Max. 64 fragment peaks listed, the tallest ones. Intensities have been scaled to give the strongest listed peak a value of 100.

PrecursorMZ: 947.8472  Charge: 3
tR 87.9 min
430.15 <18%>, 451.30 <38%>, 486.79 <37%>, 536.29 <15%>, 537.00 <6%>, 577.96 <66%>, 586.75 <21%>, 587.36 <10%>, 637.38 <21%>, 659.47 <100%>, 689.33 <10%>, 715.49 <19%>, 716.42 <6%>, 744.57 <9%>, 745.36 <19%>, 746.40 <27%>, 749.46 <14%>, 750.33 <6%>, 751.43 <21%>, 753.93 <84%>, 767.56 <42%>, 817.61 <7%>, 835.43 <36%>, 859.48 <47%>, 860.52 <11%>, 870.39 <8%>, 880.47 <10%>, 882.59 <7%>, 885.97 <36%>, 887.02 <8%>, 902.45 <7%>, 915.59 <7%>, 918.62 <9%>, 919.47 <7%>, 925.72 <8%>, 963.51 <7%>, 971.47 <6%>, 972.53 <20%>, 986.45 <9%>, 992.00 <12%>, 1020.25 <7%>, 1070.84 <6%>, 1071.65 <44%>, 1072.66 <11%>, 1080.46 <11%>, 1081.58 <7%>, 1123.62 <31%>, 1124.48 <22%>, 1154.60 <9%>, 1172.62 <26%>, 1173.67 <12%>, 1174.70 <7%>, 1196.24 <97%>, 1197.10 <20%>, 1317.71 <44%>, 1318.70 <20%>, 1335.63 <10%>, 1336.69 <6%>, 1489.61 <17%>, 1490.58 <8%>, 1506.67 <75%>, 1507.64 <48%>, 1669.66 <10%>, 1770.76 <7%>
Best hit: [+304.2071]-EALAGLLVTYPNSQEAENWK[+304.2071]
ID confidence: firm
PTMs: a TMTpro tag on the N-terminus and a TMTpro tag on K20 | Precursor mass error: -0.3 ppm | Backbone bonds with an ion: 13 of 19 | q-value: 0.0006 | Observed mass: 2840.520 Da
Fragment ions: {"y1": 451.30, "b7++": 486.79, "b8++": 536.29, "y2": 637.38, "b10-H2O++": 659.47, "b4": 689.33, "y10-NH3++ or y10-H2O++": 745.36, "b5": 746.40, "y3": 751.43, "y10++": 753.93, "b13++": 817.61, "y11++": 835.43, "b6": 859.48, "b6 iso1": 860.52, "y4": 880.47, "y12++": 885.97, "b7": 972.53, "y14++": 992.00, "b8": 1071.65, "b8 iso1": 1072.66, "y6": 1080.46, "y6 iso1": 1081.58, "b9-H2O": 1154.60, "b9": 1172.62, "b9 iso1": 1173.67, "b19++": 1196.24, "b10-H2O": 1317.71, "b10-H2O iso1": 1318.70, "b10": 1335.63, "b10 iso1": 1336.69, "y10": 1506.67, "y10 iso1": 1507.64, "y11": 1669.66, "y12": 1770.76}

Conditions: The sample comes from Homo sapiens. The sample: material: retina (macular punch inferior to fovea); mixed in multiplex: post-mortem interval 12 h and 18 h, 7 donors; fraction: high pH fraction 31% acetonitrile. Digestion enzyme: trypsin. Peptides were fragmented with CID and the spectra were recorded on Orbitrap Eclipse. Fragments were measured at unit resolution, so match them within 0.5 m/z.